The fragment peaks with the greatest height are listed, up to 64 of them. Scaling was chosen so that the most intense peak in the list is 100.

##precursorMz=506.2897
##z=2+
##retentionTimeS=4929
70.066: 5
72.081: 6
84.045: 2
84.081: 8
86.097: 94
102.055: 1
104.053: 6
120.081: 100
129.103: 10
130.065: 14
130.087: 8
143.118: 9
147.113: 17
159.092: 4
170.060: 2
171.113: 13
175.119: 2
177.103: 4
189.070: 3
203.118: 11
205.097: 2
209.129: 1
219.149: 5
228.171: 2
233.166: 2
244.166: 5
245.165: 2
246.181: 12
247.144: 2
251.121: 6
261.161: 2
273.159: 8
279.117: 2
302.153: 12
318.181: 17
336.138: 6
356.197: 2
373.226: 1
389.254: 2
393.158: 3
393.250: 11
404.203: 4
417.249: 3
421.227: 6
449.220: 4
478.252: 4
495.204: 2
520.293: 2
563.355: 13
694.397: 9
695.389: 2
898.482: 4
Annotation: 147.113: y1 +K, 246.181: y2 +V, 393.250: y3 +F, 563.355: y5 +GL, 694.397: y6 +M, 898.482: y8 +GF, 171.113: b2 +LG, 318.181: b3 +F, 449.220: b4 +M, 129.103: y1-H2O, 130.087: y1-NH3, 228.171: y2-H2O, 143.118: a2, 421.227: a4, 177.103: int GF-CO, 189.070: int MG, 205.097: int GF, 219.149: int FV-CO, 233.166: int LF-CO, 247.144: int FV, 251.121: int FM-CO, 261.161: int LF, 279.117: int FM, 302.153: int MGL, 336.138: int GFM, 393.158: int GFMG, 417.249: int GLFV, 72.081: V immonium, 84.081: K-NH3 immonium, 86.097: L/I immonium, 104.053: M immonium, 120.081: F immonium
Proposed peptide: LGFMGLFVK
Confidence: 99%
PTMs: none; Chemical formula: C50H78N10O10S; Calculated mass: 1010.5623 Da; Precursor mass error: +2.5 ppm; Matched intensity: 84%; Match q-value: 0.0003; Neutral mass: 1010.565 Da; Stretches of unproven order: G5-L6

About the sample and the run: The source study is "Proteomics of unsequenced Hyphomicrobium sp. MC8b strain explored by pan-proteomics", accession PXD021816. Biological source: Hyphomicrobium sp. MC8b. Sample conditions: strain: MC8b; material: cells; medium: mineral minimal medium; time: exponential phase; genome: PRJEB40967. Digest: trypsin. MS used: Q Exactive HF.